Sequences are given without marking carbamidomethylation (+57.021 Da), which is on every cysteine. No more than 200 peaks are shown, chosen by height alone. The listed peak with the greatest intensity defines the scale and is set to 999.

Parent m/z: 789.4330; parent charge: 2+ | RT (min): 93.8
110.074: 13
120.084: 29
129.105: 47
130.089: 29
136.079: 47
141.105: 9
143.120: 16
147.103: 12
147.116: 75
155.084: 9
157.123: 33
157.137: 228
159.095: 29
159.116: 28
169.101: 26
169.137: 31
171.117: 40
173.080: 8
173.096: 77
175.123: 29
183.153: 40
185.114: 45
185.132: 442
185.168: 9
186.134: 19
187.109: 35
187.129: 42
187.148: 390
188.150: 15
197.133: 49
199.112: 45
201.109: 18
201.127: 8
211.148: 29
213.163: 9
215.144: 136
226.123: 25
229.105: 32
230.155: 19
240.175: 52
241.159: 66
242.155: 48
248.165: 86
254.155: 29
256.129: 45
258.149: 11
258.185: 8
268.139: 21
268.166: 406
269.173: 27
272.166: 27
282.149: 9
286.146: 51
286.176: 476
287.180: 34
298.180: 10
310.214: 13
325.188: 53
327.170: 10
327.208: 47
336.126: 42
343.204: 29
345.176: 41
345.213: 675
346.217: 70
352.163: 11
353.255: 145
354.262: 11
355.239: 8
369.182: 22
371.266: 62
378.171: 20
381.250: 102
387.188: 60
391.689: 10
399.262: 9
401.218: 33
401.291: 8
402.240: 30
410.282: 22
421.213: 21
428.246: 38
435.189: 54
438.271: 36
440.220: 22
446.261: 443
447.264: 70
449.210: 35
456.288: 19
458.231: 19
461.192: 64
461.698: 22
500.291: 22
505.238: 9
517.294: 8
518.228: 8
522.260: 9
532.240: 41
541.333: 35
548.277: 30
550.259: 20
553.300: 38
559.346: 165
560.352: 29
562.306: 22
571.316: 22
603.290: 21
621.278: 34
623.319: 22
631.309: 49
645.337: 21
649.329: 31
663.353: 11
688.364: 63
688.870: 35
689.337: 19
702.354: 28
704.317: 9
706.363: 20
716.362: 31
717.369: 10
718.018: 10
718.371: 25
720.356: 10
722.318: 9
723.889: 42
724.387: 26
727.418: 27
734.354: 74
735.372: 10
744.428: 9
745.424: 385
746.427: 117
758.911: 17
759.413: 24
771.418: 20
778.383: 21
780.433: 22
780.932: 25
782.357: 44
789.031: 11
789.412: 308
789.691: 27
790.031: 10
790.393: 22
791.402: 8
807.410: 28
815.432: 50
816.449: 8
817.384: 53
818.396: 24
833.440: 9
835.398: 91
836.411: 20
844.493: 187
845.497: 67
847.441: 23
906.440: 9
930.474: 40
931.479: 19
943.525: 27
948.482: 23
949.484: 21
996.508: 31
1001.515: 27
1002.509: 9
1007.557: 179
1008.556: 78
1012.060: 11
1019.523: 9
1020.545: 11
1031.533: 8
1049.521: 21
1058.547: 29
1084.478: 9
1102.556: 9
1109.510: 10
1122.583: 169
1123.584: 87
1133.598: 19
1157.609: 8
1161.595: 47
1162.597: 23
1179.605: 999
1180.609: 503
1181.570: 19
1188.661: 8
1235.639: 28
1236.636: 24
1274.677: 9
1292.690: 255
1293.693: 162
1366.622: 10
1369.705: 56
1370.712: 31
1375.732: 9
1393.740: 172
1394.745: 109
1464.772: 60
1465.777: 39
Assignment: LATLGDYVWLTPTK (very high)
Modified residues: none
Molecular formula: C75H116N16O21
Calculated monoisotopic mass: 1576.8501 Da
Cleavages seen: 11 of 13
Neutral mass: 1576.851 Da
Explained peaks:
mz,ion
258.185,a3
268.166,b3-H2O
286.176,b3
287.180,b3 isotope
345.213,y3
346.217,y3 isotope
371.266,a4
381.250,b4-H2O
387.188,int. TLGD
399.262,b4
401.218,int. WLT
428.246,y4-H2O
435.189,int. GDYV
438.271,b5-H2O
446.261,y4
447.264,y4 isotope
541.333,y5-H2O
553.300,b6-H2O
559.346,y5
560.352,y5 isotope
562.306,int. YVWL
688.364,y12-H2O++
688.870,y12-H2O++ isotope
716.362,b7-H2O
717.369,b7-H2O isotope
723.889,y13-H2O++
724.387,y13-H2O++ isotope
727.418,y6-H2O
745.424,y6
746.427,y6 isotope
780.433,precursor-H2O++
780.932,precursor-H2O++ isotope
815.432,b8-H2O
833.440,b8
844.493,y7
845.497,y7 isotope
1001.515,b9-H2O
1007.557,y8
1008.556,y8 isotope
1019.523,b9
1122.583,y9
1123.584,y9 isotope
1161.595,y10-H2O
1162.597,y10-H2O isotope
1179.605,y10
1180.609,y10 isotope
1274.677,y11-H2O
1292.690,y11
1293.693,y11 isotope
1375.732,y12-H2O
1393.740,y12
1394.745,y12 isotope
1464.772,y13
1465.777,y13 isotope

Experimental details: Sample source (organism): Methylocystis hydrogenophila. Recorded for this sample: strain: SC2; material: cells. Protein cleavage by trypsin. MS/MS acquired on Q Exactive.